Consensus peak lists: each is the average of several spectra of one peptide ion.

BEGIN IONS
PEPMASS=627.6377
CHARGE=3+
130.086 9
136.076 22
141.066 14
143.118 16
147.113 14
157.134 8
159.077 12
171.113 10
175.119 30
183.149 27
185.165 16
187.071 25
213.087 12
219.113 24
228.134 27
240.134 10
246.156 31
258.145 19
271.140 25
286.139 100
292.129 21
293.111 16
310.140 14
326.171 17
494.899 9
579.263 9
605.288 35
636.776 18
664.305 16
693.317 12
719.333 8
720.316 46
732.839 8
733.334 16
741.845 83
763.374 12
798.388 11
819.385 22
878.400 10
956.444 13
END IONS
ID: ADVLPLDSNHVN(+0.98)TEEAR (99%)
Chemical formula: C78H125N23O31
Monoisotopic mass: 1879.8912 Da
Explained intensity: 62%
Cleavages seen: 12 of 16
Assigned peaks:
159.077 → a2
175.119 → y1
187.071 → b2
246.156 → y2
258.145 → a3
286.139 → b3
326.171 → internal PLD
579.263 → y10(2+)
605.288 → y5
636.776 → y11(2+)
664.305 → internal PLDSNH
693.317 → y12(2+)
720.316 → y6
732.839 → y13-H2O(2+)
733.334 → y13-NH3(2+)
741.845 → y13(2+)
798.388 → y14(2+)
819.385 → y7
956.444 → y8

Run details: Source species: Escherichia coli. The technique used to fragment the peptides was HCD.